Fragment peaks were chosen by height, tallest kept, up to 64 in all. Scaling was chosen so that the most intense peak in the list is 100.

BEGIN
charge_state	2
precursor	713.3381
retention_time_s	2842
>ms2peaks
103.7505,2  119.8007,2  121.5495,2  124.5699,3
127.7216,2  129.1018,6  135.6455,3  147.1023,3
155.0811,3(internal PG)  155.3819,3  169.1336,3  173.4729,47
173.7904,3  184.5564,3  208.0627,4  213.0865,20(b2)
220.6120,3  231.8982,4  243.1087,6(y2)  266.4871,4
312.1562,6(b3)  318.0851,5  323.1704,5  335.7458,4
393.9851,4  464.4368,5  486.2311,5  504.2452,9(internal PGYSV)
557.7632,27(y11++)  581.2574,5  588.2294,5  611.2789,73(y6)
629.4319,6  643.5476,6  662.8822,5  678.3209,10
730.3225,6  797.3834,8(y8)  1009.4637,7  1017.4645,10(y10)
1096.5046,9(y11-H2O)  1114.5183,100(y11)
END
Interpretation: DPVPGYSVPAAEHS
Chance of being right: 90%
Alternatives: nothing close
Molecular formula: C63H92N16O22; Share of listed intensity explained: 61%; Species: Homo sapiens; Measured neutral mass: 1424.662 Da; Order not shown by the fragments: D1-P2, G5-Y6, S7-V8, P9-E12, H13-S14

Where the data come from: The sample is from Homo sapiens. Peptides presented by HLA-DQ8 were immunopurified from one EBV-transformed B lymphoblastoid cell line to identify linear, spliced and modified peptides. The design is a single sample split into HPLC fractions, with no comparison between conditions. Sample details: material: B lymphoblastoid cells (EBV-transformed), HLA-DQ8 immunopurified peptides; extract: anti-HLA-DQ immunoaffinity, acid elution. The peptides under study were measured in the absence of a protease digestion step. Acquisition instrument: Orbitrap Fusion.